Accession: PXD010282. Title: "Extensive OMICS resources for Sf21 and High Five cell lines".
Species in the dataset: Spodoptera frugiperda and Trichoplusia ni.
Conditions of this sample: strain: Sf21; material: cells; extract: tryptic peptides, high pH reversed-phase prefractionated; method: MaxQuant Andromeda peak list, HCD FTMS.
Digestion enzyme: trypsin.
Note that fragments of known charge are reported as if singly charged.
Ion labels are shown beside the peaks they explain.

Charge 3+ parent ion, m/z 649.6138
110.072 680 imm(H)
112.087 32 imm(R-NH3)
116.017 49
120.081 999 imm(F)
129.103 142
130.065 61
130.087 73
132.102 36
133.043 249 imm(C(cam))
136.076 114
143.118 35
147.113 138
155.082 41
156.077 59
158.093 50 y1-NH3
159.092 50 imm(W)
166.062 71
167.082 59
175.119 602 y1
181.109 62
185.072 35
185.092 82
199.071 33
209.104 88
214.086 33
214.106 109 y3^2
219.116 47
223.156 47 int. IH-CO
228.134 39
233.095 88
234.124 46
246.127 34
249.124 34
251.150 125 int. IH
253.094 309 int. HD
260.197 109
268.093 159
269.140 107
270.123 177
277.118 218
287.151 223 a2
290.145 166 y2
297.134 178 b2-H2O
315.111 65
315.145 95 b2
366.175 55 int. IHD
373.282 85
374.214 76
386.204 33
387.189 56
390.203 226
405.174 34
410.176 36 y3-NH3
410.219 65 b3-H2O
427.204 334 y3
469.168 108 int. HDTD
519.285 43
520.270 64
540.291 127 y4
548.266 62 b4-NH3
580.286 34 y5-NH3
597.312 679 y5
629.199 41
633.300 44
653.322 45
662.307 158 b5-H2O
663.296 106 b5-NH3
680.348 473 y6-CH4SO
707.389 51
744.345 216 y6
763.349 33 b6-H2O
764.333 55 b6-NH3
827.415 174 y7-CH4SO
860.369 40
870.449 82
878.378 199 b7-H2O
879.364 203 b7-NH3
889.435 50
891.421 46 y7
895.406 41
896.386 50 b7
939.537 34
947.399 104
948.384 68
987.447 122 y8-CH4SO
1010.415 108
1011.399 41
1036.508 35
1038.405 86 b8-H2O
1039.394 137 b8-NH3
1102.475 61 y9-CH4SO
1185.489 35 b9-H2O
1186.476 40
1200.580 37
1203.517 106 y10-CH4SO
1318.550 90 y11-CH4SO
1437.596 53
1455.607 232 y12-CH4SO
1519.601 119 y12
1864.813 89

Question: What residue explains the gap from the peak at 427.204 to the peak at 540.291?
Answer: The residue matching the gap of 113.087 is leucine or isoleucine (L/I), residue mass 113.084.

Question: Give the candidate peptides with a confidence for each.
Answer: QWIHDTDC[+57.0215]FM[+15.9949]GLHDR
Estimated probability: 0.99
Other contenders: -

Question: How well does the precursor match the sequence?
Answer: The calculated m/z equals 649.6139; accordingly, the error equals -0.2 ppm.

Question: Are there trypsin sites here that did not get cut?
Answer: No missed sites.

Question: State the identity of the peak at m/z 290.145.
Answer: For m/z 290.145, the assignment is y2: the last 2 residues (DR), charge 1+.